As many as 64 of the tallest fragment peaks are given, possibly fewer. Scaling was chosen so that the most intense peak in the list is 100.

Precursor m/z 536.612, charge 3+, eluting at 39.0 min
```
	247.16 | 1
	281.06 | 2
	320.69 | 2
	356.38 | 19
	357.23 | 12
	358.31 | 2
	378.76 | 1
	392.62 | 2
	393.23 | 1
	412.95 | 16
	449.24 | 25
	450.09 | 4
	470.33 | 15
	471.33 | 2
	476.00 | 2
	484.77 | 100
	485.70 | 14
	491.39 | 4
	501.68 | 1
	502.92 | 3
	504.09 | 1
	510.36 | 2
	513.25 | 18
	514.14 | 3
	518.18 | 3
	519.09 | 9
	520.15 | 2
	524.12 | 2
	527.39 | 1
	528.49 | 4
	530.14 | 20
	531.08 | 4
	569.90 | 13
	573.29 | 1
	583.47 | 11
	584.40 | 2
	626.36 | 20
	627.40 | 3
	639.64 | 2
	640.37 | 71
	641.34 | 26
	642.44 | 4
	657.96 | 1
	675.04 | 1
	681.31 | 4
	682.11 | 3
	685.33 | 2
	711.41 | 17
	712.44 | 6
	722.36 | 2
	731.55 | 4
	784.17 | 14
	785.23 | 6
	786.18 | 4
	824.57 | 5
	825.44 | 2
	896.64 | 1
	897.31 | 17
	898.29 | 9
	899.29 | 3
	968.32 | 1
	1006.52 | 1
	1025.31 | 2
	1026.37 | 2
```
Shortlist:
1. DMDC[+57.0215]YVLAGIIPLK (confidence 0.99)
Monoisotopic mass: 1606.8099 Da; Intensity explained: 79%; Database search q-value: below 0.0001; Precursor neutral mass: 1606.814 Da; Order not fixed by the main ion series: D1-M2, D3-V6, P12-L13
Peak labels:
y7^2 356.38
y3 357.23
y3 iso1 358.31
y8^2 412.95
b7^2 449.24
y4 470.33
y4 iso1 471.33
b8^2 484.77
b9^2 513.25
b10^2 569.90
y5 583.47
y5 iso1 584.40
b11^2 626.36
y6 640.37
y6 iso1 641.34
y12^2 681.31
y7 711.41
y7 iso1 712.44
b13^2 731.55
b6 784.17
b6 iso1 785.23
y8 824.57
y8 iso1 825.44
b7 897.31
b7 iso1 898.29
b8 968.32
b9 1025.31

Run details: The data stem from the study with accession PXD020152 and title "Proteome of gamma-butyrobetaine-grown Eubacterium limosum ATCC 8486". The sample was taken from Eubacterium limosum. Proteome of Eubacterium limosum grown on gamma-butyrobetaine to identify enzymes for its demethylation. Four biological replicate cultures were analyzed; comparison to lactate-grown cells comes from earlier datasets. The sample: strain: ATCC 8486; genome: CP019962.1; material: cells; treatment: gamma-butyrobetaine as growth substrate; dose: 50 mM; medium: defined anaerobic low salt medium. Proteins were cut into peptides with trypsin. Acquisition instrument: Orbitrap Fusion. Fragments were measured at unit resolution, so match them within 0.5 m/z.